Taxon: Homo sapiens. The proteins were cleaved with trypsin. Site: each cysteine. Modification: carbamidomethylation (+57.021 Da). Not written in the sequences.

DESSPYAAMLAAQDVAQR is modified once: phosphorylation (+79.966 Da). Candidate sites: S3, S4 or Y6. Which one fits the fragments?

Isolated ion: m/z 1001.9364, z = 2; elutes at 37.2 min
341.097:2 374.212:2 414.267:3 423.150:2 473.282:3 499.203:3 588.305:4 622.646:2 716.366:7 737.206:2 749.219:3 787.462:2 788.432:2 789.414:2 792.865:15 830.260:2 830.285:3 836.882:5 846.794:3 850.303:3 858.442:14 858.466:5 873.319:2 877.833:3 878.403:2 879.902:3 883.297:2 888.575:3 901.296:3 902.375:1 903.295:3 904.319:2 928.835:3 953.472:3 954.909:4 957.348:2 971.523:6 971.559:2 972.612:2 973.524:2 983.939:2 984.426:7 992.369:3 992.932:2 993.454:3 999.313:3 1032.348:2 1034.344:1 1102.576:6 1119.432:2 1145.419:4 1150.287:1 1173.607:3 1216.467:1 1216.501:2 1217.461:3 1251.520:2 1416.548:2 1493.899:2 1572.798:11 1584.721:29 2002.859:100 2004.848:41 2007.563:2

The modification sits at Y6, so the peptide is DESSPY[+79.9663]AAMLAAQDVAQR. Evidence: y14(2+) at 792.865 and y14 at 1584.721. Fits Y6. Does not fit S4. Putting the modification on Y6 matches y14(2+) at 792.865 and y14 at 1584.721; putting it on S3 does not.

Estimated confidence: very strong, 99%
Fragment ions: 374.212 y3, 473.282 y4, 588.305 y5, 716.366 y6, 792.865 y14(2+), 830.260 b7, 858.442 y8, 879.902 y16(2+), 883.297 b8-18, 901.296 b8, 971.523 y9, 992.932 precursor-18(2+), 1032.348 b9, 1102.576 y10, 1145.419 b10, 1173.607 y11, 1216.467 b11, 1584.721 y14, 2002.859 precursor